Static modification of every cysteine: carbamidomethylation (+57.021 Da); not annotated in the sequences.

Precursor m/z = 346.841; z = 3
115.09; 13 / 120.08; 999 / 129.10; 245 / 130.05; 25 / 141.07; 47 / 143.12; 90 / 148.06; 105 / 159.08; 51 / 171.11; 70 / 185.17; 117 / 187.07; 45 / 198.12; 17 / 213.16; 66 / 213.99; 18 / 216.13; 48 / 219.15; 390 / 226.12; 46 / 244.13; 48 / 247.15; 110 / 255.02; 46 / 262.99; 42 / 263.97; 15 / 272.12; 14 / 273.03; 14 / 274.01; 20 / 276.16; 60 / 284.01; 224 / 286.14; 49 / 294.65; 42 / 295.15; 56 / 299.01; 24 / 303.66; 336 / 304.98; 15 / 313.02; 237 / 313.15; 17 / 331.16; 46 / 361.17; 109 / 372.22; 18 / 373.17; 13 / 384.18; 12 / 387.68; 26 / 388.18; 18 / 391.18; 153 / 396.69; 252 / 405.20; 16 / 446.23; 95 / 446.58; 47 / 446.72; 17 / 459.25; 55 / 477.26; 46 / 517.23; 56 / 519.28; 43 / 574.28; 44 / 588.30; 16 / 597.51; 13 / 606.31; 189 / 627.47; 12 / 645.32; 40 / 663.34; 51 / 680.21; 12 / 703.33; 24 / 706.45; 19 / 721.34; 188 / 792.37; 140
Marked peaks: 148.06 -> y1+ +E | 276.16 -> y2+ +K | 391.18 -> y3+ +D | 519.28 -> y4+ +K | 606.31 -> y5+ +S | 303.66 -> y5++ | 721.34 -> y6+ +D | 361.17 -> y6++ | 792.37 -> y7+ +A | 396.69 -> y7++ | 247.15 -> b2+ +FV | 446.23 -> b8++ | 130.05 -> y1-H2O+ | 373.17 -> y3-H2O+ | 294.65 -> y5-H2O++ | 295.15 -> y5-NH3++ | 703.33 -> y6-H2O+ | 387.68 -> y7-H2O++ | 388.18 -> y7-NH3++ | 219.15 -> a2+ | 143.12 -> VA-CO internal | 159.08 -> AD-CO internal | 171.11 -> VA internal | 187.07 -> AD internal | 198.12 -> SK-H2O internal | 216.13 -> SK internal | 244.13 -> KD internal | 286.14 -> VAD internal | 313.15 -> DSK-H2O internal | 331.16 -> DSK internal | 372.22 -> KDK internal | 459.25 -> SKDK internal | 120.08 -> imm. F
ID: FVADSKDKE (99%)
Formula: C45H71N11O17
Calculated monoisotopic mass: 1037.5029 Da
Explained intensity: 71%
Cleavages seen: 7 of 8
Protein match: Platelet-activating factor acetylhydrolase IB subunit alpha1 (PAFAH1B3, Q15102)
Residues: 30-38
Residues the ladder does not order: F1-V2

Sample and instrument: The sample comes from Homo sapiens. Peptide fragmentation: HCD.